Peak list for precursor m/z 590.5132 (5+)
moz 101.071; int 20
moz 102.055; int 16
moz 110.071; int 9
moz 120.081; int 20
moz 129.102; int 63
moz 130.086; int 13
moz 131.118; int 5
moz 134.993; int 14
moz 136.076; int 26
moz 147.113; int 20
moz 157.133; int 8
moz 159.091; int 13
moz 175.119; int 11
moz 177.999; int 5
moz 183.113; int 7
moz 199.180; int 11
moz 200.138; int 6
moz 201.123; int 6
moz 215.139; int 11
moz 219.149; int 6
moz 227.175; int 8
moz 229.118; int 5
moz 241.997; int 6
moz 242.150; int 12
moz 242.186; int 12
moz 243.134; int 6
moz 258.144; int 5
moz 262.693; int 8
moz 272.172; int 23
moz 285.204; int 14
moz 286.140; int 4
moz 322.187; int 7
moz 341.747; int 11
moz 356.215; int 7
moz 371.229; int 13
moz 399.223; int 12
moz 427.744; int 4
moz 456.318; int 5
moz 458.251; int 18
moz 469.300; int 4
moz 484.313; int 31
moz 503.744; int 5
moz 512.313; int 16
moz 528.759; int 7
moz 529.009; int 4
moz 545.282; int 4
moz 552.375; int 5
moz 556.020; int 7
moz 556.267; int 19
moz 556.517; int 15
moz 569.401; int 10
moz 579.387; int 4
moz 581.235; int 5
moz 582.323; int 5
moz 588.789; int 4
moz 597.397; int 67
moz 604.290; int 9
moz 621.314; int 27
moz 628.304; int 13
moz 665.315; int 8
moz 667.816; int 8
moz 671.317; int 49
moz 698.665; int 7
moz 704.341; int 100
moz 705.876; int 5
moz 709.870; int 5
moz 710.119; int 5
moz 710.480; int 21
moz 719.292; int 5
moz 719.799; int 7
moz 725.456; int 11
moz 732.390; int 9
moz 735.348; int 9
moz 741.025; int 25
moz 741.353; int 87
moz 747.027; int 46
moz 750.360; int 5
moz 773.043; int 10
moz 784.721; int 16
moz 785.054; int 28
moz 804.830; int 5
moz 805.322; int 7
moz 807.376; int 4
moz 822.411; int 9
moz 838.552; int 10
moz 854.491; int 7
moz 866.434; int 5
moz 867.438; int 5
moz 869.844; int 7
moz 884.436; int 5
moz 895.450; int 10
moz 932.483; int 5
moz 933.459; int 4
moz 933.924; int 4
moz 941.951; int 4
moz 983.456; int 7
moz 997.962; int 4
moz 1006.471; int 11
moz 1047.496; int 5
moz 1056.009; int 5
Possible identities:
  LKEILLQVEDERKMAEQYKEQAEK (prob. 99%)
Mods: none; Chemical formula: C128H214N34O43S; Monoisotopic mass: 2947.5325 Da; Matched intensity: 56%; From protein: Myosin-11 (MYH11, P35749)
Assignments: y1 147.113; y5 604.290; y6 732.390; y7 895.450; y14 2+ 884.436; y15 2+ 941.951; y15 3+ 628.304; y16 2+ 1006.471; y16 3+ 671.317; y17 2+ 1056.009; y17 3+ 704.341; y18 3+ 747.027; y19 3+ 784.721; y20 3+ 822.411; b2 242.186; b3 371.229; b4 484.313; b5 597.397; b6 710.480; y1-H2O 129.102; y1-NH3 130.086; y2-H2O 258.144; y8-NH3 2+ 503.744; y16-NH3 2+ 997.962; y17-NH3 2+ 1047.496; b5-H2O 579.387; a4 456.318; a5 569.401; internal IL-CO 199.180; internal VE-CO 201.123; internal EI-CO 215.139; internal IL 227.175; internal VE 229.118; internal LQ 242.150; internal EI 243.134; internal RK 285.204; internal EIL 356.215; internal EILL 469.300; internal ERKM 545.282; immonium Q 101.071; immonium E 102.055; immonium Y 136.076; y19 3+ M+1 785.054

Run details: The sample was sourced from Homo sapiens. Tissue homogenised in OFFGel buffer (urea, thiourea, DTT); 2 mg protein OFFGel fractionated (pH 3-10, 12 fractions); acetone precipitation, reduction, alkylation, trypsin digestion, stage-tip cleanup; 120 min acetonitrile gradient on Q Exactive, DDA. Sample details: run type: fraction series; material: ureter tissue; clinical group: healthy; extract: whole tissue protein extract, OFFGel isoelectric focusing prefractionation, tryptic digest; method: Q Exactive, 120 min reversed-phase gradient, DDA; fraction: OFFGel fraction 4. The digestion used trypsin. Note that fragmentation was by HCD.